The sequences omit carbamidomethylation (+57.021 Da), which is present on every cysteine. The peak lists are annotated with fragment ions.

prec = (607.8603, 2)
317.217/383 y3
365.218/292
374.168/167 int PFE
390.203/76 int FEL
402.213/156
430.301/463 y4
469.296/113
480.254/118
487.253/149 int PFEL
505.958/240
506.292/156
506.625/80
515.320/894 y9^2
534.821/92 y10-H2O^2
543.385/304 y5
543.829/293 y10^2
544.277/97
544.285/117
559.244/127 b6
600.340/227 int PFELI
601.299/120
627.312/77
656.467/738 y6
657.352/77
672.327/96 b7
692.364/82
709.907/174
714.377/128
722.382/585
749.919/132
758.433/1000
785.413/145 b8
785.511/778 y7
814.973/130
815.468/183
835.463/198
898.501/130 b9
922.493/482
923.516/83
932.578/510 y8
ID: AGGPFELIIIGK, 0.99
PTMs: none; Theoretical neutral mass: 1213.7071 Da; Error: -0.8 ppm; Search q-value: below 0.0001; Precursor neutral mass: 1213.706 Da; Stretches of unproven order: A1-G2, I10-K12

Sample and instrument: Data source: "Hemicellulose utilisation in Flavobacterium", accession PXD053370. Organism: Flavobacterium sp. F52. Recorded for this sample: strain: DSM2064 (UW101); material: whole cells; medium: minimal A medium with xyloglucan. The peptides come from proteins digested with trypsin. Instrument for these spectra: Orbitrap Fusion.